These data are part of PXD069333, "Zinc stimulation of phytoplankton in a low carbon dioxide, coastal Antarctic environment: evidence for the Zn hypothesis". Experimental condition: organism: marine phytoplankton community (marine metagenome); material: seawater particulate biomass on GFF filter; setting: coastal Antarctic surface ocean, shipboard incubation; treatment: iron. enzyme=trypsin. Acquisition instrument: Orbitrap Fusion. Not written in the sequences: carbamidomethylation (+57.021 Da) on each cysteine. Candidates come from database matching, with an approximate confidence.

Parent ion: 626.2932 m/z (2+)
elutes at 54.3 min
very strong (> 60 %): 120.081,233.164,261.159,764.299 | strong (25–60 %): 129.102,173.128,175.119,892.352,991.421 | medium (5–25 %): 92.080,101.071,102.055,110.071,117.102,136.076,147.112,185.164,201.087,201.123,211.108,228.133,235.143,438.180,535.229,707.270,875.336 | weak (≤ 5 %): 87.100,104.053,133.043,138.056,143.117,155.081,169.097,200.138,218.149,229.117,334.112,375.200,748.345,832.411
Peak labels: y1 = 175.119; y3 = 375.200; y4 = 535.229; y6 = 707.270; y7 = 764.299; y8 = 892.352; y9 = 991.421; b2 = 261.159; y8-NH3 = 875.336; a2 = 233.164; VQ-CO internal = 200.138; AE internal = 201.087; VQ internal = 228.133; imm. Q = 101.071; imm. E = 102.055; imm. F = 120.081; imm. C(cam) = 133.043
Match: FIVQGGDCAER (high, 99%)
Theoretical neutral mass: 1250.5714 Da | Matched intensity: 72% | Cleavages seen: 7 of 10 | Precursor neutral mass: 1250.572 Da